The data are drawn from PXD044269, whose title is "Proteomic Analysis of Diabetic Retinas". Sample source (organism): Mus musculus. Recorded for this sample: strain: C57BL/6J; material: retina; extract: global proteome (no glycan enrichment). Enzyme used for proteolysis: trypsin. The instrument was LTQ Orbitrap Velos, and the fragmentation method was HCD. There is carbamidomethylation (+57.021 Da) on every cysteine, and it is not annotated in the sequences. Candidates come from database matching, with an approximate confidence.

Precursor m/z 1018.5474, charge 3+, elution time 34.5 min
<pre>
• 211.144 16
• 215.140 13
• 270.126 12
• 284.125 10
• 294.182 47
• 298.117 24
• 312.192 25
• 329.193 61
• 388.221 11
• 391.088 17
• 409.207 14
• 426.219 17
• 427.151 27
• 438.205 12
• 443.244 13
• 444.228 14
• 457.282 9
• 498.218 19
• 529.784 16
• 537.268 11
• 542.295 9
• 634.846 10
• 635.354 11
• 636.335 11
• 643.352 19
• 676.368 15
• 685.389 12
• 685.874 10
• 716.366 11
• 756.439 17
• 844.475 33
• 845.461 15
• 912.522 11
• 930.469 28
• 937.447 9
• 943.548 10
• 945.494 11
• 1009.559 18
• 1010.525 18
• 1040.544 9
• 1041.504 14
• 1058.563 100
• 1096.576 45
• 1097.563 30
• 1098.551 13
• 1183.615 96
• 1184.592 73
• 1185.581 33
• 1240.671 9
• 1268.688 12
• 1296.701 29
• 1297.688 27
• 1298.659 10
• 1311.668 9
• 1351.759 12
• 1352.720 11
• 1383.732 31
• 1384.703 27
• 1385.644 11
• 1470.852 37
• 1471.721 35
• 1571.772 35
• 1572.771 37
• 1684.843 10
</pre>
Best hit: KYRIPADVDPLTITSSLSSD(-h2o)GVLTVNGPR [80%]; or KYRIPADVDPLTITSSLSS(-h2o)DGVLTVNGPR [10%]
From protein: Alpha-crystallin B chain (Cryab, P23927)
Position in protein: 121-149
Organism: Mus musculus
Ion assignments for the first candidate:
- internal IP, 211.144
- internal LT, 215.140
- internal PAD, 284.125
- internal PLT-H2O, 294.182
- internal PLT, 312.192
- y_3, 329.193
- y_4, 443.244
- internal PADVD, 498.218
- b_9^2+, 529.784
- y_5, 542.295
- b_11^2+, 634.846
- b_11^2+ isotope, 635.354
- y_6, 643.352
- b_12-H2O^2+, 676.368
- b_12^2+, 685.389
- y_7, 756.439
- b_7, 844.475
- y_9, 912.522
- b_8, 943.548
- y_10, 1009.559
- b_9-H2O, 1040.544
- b_9, 1058.563
- y_11, 1096.576
- y_12, 1183.615
- b_11, 1268.688
- y_13, 1296.701
- b_25-NH3^2+, 1297.688
- b_12-H2O, 1351.759
- b_12-NH3, 1352.720
- y_14, 1383.732
- y_16, 1571.772
- y_16 isotope, 1572.771